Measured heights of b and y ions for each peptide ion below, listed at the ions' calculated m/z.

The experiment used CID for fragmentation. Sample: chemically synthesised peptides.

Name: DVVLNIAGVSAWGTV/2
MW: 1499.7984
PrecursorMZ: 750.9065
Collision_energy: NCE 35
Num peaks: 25
215.1026 1 b2+
219.1339 1 y2+
276.1554 3 y3+
314.1711 6 b3+
427.2551 4 b4+
462.2347 9 y4+
533.2719 4 y5+
541.2980 5 b5+
620.3038 94 y6+
654.3821 23 b6+
719.3723 8 y7+
725.4192 11 b7+
776.3937 14 y8+
782.4407 5 b8+
847.4308 35 y9+
881.5091 100 b9+
960.5149 8 y10+
968.5411 8 b10+
1039.5782 5 b11+
1074.5579 7 y11+
1187.6418 4 y12+
1225.6576 9 b12+
1282.6790 1 b13+
1286.7103 1 y13+
1383.7267 1 b14+

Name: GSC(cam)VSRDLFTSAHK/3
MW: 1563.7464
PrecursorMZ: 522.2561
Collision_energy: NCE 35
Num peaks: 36
147.1128 1 y1+
178.1080 1 y3++
221.6241 1 y4++
272.1479 5 y5++
284.1717 4 y2+
305.0914 11 b3+
324.1501 3 b6++
345.6821 17 y6++
355.2088 6 y3+
381.6636 5 b7++
402.2242 16 y7++
404.1598 5 b4+
438.2056 21 b8++
442.2408 34 y4+
491.1919 3 b5+
511.7398 20 b9++
537.7881 10 y9++
543.2885 88 y5+
562.2637 8 b10++
581.3042 90 y10++
605.7797 2 b11++
630.8384 100 y11++
641.2982 4 b12++
647.2930 7 b6+
690.3569 74 y6+
709.8277 25 b13++
710.8537 86 y12++
754.3698 1 y13++
762.3199 21 b7+
803.4410 5 y7+
875.4040 24 b8+
918.4680 2 y8+
1022.4724 7 b9+
1123.5200 1 b10+
1210.5521 1 b11+
1281.5892 1 b12+

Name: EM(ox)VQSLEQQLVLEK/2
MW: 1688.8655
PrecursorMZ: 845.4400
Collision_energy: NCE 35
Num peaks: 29
276.1554 14 y2+
277.0853 4 b2+
376.1537 9 b3+
389.2395 87 y3+
429.2582 1 y7++
488.3079 44 y4+
493.7795 1 y8++
504.2122 6 b4+
550.3215 1 y9++
591.2443 5 b5+
601.3920 26 y5+
657.8668 14 y11++
704.3284 14 b6+
707.4010 18 y12++
729.4505 20 y6+
780.9187 2 y13++
833.3710 8 b7+
857.5091 32 y7+
961.4295 6 b8+
986.5517 100 y8+
1089.4882 7 b9+
1099.6357 37 y9+
1186.6677 100 y10+
1202.5721 17 b10+
1301.6406 50 b11+
1314.7263 27 y11+
1413.7948 21 y12+
1414.7246 22 b12+
1543.7672 15 b13+